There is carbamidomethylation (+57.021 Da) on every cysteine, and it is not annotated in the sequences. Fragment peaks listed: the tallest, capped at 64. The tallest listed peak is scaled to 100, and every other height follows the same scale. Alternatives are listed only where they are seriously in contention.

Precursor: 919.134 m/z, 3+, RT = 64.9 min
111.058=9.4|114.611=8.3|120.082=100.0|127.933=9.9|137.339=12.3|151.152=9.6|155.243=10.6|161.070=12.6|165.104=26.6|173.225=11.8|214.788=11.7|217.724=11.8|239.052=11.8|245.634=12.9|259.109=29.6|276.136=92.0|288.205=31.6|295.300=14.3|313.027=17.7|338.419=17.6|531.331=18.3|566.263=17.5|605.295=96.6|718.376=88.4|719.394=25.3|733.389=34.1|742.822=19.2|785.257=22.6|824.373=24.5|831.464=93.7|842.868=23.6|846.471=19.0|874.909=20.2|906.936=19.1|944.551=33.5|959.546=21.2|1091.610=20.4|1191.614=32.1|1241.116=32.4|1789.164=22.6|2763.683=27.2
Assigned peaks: 288.21 (y2), 605.30 (y5), 718.38 (y6), 831.46 (y7), 944.55 (y8), 1091.61 (y9), 824.37 (b15-NH3++), 276.14 (internal-FQ), 120.08 (imm F)
Assignment: KFQVDMTLDADTANNFLLISDDLR, probability 0.50 / KFQVDMTLDAN(deam)TANNFLLISDDLR, probability 0.15 / KFQVDMTLDANTANN(deam)FLLISDDLR, probability 0.10 / KFQVDMTLDANTAN(deam)NFLLISDDLR, probability 0.10

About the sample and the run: The specimen is from Homo sapiens. Peptides were produced with trypsin as the protease. Fragmentation was carried out by HCD.